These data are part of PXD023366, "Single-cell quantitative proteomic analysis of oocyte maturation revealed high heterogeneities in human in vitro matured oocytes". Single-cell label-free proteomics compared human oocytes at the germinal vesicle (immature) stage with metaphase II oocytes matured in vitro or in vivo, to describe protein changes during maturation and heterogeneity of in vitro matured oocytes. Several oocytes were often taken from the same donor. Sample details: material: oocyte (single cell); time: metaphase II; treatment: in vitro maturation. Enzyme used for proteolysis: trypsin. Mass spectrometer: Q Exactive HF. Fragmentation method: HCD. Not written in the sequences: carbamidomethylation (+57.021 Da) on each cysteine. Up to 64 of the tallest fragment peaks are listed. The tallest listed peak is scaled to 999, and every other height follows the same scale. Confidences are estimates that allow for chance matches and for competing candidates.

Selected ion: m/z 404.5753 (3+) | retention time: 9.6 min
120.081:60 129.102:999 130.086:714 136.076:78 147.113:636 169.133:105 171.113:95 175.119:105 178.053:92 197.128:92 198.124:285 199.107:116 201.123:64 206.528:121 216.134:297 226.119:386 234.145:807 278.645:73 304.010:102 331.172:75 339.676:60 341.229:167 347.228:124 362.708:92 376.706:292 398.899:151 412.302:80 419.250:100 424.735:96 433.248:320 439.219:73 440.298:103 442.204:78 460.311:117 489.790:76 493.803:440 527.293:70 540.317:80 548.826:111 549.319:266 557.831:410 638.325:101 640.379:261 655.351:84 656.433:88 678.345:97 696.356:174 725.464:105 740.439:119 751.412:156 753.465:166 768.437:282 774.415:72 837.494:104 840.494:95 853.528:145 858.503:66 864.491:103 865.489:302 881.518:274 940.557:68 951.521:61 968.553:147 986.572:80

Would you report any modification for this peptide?
No.

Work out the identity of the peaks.
129.102 = y1-H2O | 130.086 = y1-NH3 | 147.113 = y1 | 169.133 = int(PV-CO) | 197.128 = int(PV) | 198.124 = a2 | 201.123 = int(LS) | 216.134 = y2-H2O | 226.119 = b2 | 234.145 = y2 | 278.645 = b5++ | 331.172 = int(SSR) | 347.228 = y3 | 376.706 = b7++ | 398.899 = precursor-NH3+++ | 424.735 = b8-NH3++ | 433.248 = b8++ | 460.311 = y4 | 489.790 = b9++ | 493.803 = y9++ | 548.826 = y10-H2O++ | 549.319 = y10-NH3++ | 557.831 = y10++ | 656.433 = y6 | 837.494 = a8 | 865.489 = b8

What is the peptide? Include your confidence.
PQSSRPVLLSK - 99%

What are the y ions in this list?
y1, y2, y3, y4, y6, y9 and y10.

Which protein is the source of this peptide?
WD repeat and FYVE domain-containing protein 1 (WDFY1, Q8IWB7), residues 9 to 19.